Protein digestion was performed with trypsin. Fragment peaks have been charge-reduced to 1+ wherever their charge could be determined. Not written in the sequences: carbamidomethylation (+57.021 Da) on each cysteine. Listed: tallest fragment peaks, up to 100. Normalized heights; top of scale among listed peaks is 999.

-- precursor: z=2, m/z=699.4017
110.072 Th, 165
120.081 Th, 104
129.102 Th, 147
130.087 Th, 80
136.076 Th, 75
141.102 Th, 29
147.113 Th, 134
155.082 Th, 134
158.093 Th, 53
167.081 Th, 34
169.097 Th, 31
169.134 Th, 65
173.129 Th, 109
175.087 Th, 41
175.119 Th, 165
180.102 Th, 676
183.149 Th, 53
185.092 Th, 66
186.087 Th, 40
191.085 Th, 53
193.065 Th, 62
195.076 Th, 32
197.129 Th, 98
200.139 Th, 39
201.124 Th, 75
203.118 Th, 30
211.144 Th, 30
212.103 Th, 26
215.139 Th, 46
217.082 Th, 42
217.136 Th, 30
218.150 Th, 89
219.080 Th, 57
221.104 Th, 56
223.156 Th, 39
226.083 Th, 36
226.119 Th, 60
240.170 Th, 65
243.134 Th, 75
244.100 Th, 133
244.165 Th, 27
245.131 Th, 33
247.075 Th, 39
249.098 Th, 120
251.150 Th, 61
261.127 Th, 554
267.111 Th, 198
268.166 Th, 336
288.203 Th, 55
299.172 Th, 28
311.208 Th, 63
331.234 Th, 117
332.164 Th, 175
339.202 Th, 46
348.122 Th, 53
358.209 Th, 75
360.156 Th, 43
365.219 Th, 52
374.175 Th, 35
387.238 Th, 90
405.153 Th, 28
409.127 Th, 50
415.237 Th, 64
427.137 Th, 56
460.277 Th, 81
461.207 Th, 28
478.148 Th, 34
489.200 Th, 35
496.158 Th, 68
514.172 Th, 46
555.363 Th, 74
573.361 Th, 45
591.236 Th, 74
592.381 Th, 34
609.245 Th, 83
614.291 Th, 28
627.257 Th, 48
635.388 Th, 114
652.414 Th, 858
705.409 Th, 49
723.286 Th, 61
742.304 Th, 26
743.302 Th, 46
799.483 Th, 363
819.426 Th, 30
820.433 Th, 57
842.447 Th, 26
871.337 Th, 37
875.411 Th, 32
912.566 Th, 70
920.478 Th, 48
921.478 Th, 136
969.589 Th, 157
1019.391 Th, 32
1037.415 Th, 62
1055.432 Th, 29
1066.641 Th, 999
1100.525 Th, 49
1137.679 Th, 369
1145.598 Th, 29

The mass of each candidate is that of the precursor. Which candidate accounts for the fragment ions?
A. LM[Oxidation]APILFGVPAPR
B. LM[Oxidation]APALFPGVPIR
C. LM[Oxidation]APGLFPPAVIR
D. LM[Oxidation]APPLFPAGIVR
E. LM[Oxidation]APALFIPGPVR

C, sequence LM[Oxidation]APGLFPPAVIR. Matched b and y ions per candidate: 6 for A, 7 for B, 11 for C, 6 for D and 6 for E.

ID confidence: 0.99
Fragment matches:
  120.08 imm. F
  141.10 int AP-CO
  155.08 int PG
  158.09 y1-NH3
  169.10 int AP
  175.12 y1
  191.09 int M[Oxidation]A-CO
  197.13 b2-CH4SO
  219.08 int M[Oxidation]A
  226.12 int APG
  245.13 int FP
  261.13 b2
  268.17 b3-CH4SO
  288.20 y2
  332.16 b3
  339.20 int APGL
  365.22 b4-CH4SO
  415.24 int PGLF
  555.36 y5
  635.39 y6-NH3
  652.41 y6
  799.48 y7
  912.57 y8
  969.59 y9
  1066.64 y10
  1137.68 y11